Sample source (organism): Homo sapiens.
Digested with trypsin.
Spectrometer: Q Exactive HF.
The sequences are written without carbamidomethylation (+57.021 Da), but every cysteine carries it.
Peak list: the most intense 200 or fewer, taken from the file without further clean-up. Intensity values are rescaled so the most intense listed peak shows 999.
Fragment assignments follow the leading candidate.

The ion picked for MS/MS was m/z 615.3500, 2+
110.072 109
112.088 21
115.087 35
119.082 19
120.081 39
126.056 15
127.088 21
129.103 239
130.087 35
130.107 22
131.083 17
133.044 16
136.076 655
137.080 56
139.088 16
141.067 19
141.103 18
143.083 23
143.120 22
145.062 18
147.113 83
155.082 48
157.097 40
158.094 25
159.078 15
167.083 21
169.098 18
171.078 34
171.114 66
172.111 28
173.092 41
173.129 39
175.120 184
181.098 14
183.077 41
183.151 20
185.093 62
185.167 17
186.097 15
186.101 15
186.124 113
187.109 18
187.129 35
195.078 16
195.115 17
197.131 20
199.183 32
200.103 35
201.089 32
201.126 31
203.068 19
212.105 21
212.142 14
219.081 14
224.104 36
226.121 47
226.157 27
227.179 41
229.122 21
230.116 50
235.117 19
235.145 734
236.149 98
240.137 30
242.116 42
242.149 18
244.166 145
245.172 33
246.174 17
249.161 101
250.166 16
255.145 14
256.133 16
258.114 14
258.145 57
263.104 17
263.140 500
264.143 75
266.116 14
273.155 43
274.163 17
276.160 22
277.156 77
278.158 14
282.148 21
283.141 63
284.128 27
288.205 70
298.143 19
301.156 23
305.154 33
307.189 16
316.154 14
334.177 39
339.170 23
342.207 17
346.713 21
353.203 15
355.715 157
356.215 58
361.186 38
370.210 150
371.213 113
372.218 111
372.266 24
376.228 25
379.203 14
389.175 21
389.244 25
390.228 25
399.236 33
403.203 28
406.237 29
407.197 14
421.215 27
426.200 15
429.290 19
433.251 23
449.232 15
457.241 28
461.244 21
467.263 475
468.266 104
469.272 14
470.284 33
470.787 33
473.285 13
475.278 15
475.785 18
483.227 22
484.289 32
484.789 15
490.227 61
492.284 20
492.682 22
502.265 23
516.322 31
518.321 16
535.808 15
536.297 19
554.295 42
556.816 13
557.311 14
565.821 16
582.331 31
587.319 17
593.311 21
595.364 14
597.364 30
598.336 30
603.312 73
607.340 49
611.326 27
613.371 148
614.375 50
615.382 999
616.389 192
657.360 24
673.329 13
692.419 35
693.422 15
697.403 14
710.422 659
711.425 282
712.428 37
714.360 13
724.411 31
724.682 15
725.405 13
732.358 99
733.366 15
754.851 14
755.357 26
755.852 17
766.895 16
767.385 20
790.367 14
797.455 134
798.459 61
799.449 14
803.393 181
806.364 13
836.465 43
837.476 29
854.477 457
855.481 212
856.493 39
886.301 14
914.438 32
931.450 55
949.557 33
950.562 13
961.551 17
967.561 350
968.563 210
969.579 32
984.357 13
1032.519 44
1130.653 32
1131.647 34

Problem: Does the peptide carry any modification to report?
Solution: Negative.

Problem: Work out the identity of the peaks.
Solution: 147.11 y1; 244.17 y2; 372.27 y3; 429.29 y4; 516.32 y5; 613.37 y6; 307.19 y6++; 710.42 y7; 355.72 y7++; 797.46 y8; 399.24 y8++; 854.48 y9; 967.56 y10; 484.29 y10++; 565.82 y11++; 263.14 b2; 376.23 b3; 433.25 b4; 129.10 y1-H2O; 130.09 y1-NH3; 226.16 y2-H2O; 595.36 y6-H2O; 692.42 y7-H2O; 346.71 y7-H2O++; 390.23 y8-H2O++; 836.47 y9-H2O; 949.56 y10-H2O; 475.28 y10-H2O++; 556.82 y11-H2O++; 557.31 y11-NH3++; 502.27 b5-H2O; 235.15 a2; 143.12 int(LG-CO); 145.06 int(GS); 157.10 int(SP-CO); 167.08 int(SP-H2O); 171.11 int(LG); 185.09 int(SP); 186.12 int(GK); 195.12 int(PP); 224.10 int(GSP-H2O); 240.14 int(LGS-H2O); 242.12 int(GSP); 249.16 int(YL-CO); 255.15 int(SGK-H2O); 258.15 int(LGS); 273.16 int(SGK); 277.16 int(YL); 282.15 int(SPP); 334.18 int(YLG); 339.17 int(GSPP); 370.21 int(PSGK); 467.26 int(PPSGK); 136.08 Imm-Y; 130.11 y1-H2O isotope; 137.08 Imm-Y isotope; 186.10 int(SP) isotope; 187.13 int(GK) isotope; 236.15 a2 isotope; 245.17 y2 isotope; 250.17 int(YL-CO) isotope; 264.14 b2 isotope; 278.16 int(YL) isotope; 356.22 y7++ isotope; 468.27 int(PPSGK) isotope; 469.27 int(PPSGK) 2nd isotope; 484.79 y10++ isotope; 614.38 y6 isotope; 693.42 y7-H2O isotope; 711.43 y7 isotope; 712.43 y7 2nd isotope; 798.46 y8 isotope; 837.48 y9-H2O isotope; 855.48 y9 isotope; 950.56 y10-H2O isotope; 968.56 y10 isotope

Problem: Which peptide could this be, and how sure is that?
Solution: VYLGSPPSGKPK [high, 99%]